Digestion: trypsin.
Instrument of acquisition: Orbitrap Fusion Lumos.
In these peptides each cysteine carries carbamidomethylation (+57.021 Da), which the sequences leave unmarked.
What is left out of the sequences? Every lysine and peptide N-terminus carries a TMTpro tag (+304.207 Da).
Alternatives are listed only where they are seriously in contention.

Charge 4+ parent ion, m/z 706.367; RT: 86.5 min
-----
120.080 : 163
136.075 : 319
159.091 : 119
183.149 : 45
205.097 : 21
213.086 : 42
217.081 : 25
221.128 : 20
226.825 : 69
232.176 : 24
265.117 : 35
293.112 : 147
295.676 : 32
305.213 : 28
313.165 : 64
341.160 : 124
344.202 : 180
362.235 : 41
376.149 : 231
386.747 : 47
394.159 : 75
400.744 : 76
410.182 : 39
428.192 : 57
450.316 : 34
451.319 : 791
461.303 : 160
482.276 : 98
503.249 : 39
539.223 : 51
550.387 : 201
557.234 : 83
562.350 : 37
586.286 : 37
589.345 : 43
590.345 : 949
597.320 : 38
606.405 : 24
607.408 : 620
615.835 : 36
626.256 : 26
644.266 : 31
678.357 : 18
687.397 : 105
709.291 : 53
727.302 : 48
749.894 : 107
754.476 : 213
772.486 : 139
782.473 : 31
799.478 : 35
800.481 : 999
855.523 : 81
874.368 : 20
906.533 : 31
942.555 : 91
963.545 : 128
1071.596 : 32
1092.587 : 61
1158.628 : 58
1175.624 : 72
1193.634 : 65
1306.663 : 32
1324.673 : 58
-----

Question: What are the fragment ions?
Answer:
451.319 → y1
550.387 → y2
607.408 → y3
754.476 → y4
855.523 → y5
942.555 → y6
1071.596 → y7
1158.628 → y8
749.894 → y11(2+)
362.235 → b1
461.303 → b2
590.345 → b3
687.397 → b4
800.481 → b5
963.545 → b6
1092.587 → b7
1193.634 → b8
1324.673 → b9
782.473 → b5-H2O
1175.624 → b8-H2O
1306.663 → b9-H2O
562.350 → a3
772.486 → a5
205.097 → FG internal
217.081 → SE internal
265.117 → YE-CO internal
293.112 → YE internal
341.160 → PGW internal
376.149 → YET-H2O internal
394.159 → YET internal
428.192 → PGWS internal
503.249 → EPIY internal
557.234 → PGWSE internal
644.266 → PGWSES internal
120.080 → immonium F
136.075 → immonium Y
159.091 → immonium W
305.213 → tag ion

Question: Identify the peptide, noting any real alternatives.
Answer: GVEPIYETMPGWSESTFGVK (confidence 0.99)

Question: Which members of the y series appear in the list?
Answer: y1, y2, y3, y4, y5, y6, y7, y8 and y11.